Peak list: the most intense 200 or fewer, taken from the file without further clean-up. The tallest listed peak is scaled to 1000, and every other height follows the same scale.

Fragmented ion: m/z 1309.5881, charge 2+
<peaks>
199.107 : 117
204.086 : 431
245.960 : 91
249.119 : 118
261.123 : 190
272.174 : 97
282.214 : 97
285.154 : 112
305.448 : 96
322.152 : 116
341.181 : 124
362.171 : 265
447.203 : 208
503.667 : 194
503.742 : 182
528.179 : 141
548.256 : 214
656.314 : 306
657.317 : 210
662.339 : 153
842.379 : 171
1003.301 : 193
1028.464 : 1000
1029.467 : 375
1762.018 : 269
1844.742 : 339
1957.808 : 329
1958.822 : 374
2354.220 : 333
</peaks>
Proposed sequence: TPYWLIANSWNEDWGENGYFR
Reliability: good, 90%
Error: -1.8 ppm
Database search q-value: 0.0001
Neutral mass: 2617.162 Da
Order not shown by the fragments: T1-P2, A7-D13, G15-E16, N17-R21
Labelled peaks: b2 (199.107), internal PY (261.123), b3 (362.171), internal PYW (447.203), b4 (548.256), y5 (656.314), y5 iso1 (657.317), y7 (842.379), y8 (1028.464), y8 iso1 (1029.467), y15 (1844.742), y16 (1957.808), y16 iso1 (1958.822)

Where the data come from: In terms of species, the sample is from Schistosoma mansoni. Sample conditions: material: male head; time: adult, 45 days after mouse infection; sex: male. Cleaved with trypsin.